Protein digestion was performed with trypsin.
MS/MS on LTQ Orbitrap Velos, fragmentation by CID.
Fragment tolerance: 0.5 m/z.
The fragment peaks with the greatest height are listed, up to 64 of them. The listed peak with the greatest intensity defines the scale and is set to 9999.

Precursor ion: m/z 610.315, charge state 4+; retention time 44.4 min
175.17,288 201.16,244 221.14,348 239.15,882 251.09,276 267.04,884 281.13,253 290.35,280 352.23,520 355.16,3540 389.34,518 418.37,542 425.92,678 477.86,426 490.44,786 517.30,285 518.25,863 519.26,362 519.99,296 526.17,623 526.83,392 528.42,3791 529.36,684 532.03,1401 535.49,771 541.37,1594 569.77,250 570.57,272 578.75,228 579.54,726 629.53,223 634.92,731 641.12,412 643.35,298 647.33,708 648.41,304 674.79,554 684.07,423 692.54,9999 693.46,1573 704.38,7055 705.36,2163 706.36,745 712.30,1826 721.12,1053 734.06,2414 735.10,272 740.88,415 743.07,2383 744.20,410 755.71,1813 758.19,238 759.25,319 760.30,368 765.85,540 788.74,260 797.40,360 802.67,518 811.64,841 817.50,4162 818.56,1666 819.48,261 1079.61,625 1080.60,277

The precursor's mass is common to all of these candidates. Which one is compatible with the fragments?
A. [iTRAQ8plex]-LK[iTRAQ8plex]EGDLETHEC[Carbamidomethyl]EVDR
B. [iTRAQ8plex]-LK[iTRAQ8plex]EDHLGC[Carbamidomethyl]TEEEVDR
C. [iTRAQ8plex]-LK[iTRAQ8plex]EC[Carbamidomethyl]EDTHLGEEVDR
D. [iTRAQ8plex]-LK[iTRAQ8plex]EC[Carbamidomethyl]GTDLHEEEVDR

Which one? C, [iTRAQ8plex]-LK[iTRAQ8plex]EC[Carbamidomethyl]EDTHLGEEVDR. Ion types: b and y; matched: 12 for A, 13 for B, 24 for C and 13 for D.

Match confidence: 0.99
Assignments: 175.17 [y1+], 290.35 [y2+], 389.34 [y3+], 518.25 [y4+], 647.33 [y5+], 704.38 [y6+], 817.50 [y7+], 477.86 [y8++], 528.42 [y9++], 418.37 [b1+], 692.54 [b6++], 743.07 [b7++], 811.64 [b8++], 541.37 [b8+++], 755.71 [b14+++], 734.06 [b7-H2O++], 519.26 [y4+ M+1], 648.41 [y5+ M+1], 705.36 [y6+ M+1], 818.56 [y7+ M+1]